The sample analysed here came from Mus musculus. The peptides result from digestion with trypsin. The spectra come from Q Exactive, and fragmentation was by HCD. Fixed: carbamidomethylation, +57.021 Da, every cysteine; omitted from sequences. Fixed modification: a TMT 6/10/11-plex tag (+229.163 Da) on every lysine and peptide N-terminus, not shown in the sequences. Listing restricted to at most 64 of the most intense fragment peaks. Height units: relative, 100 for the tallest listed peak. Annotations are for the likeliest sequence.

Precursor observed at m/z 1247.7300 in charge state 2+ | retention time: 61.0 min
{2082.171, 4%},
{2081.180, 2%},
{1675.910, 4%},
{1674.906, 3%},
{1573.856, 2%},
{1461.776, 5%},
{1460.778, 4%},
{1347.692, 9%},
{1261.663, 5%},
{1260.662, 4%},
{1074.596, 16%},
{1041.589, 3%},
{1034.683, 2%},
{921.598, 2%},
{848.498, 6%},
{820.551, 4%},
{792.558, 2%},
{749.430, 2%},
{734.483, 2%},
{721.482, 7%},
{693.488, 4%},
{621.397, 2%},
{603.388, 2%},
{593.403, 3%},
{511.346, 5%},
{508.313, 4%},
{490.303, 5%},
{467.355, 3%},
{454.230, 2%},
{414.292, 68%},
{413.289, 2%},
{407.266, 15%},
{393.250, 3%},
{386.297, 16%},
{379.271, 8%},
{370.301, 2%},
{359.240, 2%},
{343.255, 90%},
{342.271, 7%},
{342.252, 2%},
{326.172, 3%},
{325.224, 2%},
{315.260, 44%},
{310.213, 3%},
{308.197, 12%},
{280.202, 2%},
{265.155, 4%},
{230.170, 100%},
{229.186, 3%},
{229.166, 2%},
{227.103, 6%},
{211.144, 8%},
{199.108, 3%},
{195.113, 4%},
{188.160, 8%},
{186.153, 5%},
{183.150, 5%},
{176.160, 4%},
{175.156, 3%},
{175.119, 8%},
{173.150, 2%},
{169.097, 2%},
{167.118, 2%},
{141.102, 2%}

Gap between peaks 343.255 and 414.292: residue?
Measured gap 71.037 versus residue mass 71.037: a match to alanine (A).

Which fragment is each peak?
  230.170 cleaved tag
  343.255 b1
  414.292 b2
  315.260 a1
  1074.596 y9
  386.297 a2
  407.266 int. PPLV
  308.197 int. PPL
  1347.692 y12
  175.119 y1
  211.144 int. PL
  721.482 b5
  227.103 int. EP
  848.498 y7
  511.346 b3
  183.150 int. PL-28
  1461.776 y13 iso1
  1261.663 y11 iso1
  1260.662 y11
  1675.910 y15 iso1
  1460.778 y13
  2082.171 y19 iso1
  820.551 b6
  508.313 int. PPLVT
  693.488 a5
  195.113 int. PP
  310.213 int. PLV
  1674.906 y15
  326.172 int. PEV
  199.108 int. EP-28
  454.230 int. PEVQ
  359.240 y3
  921.598 b7
  1573.856 y14
  621.397 int. PPLVTL
  167.118 int. PP-28
  169.097 int. AP
  2081.180 y19
  792.558 a6
  141.102 int. AP-28
  1034.683 b8
  749.430 y6

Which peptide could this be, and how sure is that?
* LAPPLVTLLSGEPEVQYVALR (very high, 99%)

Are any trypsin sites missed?
Zero.

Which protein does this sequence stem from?
AP-2 complex subunit beta (Ap2b1, Q9DBG3), residues 284 to 304.